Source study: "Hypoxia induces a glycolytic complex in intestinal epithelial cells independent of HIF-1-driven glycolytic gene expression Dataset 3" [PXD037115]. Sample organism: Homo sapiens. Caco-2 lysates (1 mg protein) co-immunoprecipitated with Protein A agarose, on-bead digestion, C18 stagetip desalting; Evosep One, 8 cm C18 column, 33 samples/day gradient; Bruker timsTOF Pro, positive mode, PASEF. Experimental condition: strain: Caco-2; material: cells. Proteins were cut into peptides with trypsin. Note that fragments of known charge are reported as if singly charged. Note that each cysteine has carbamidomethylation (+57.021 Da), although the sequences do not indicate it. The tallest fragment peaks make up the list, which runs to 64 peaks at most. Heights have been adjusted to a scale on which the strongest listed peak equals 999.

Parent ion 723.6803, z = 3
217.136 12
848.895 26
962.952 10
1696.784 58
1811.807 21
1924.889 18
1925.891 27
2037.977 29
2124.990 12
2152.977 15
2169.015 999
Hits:
- MLLDPMGGIVMTNDGNAILR + a potassium ion in place of a proton (+37.956 Da) (site open) [40%]
Observed mass: 2168.019 Da
Peak identities: {"a2": 217.136, "y16(2+)": 848.895, "y18(2+)": 962.952, "y16": 1696.784, "y17": 1811.807, "y18": 1924.889, "y18 M+1": 1925.891, "y19": 2037.977, "precursor": 2169.015}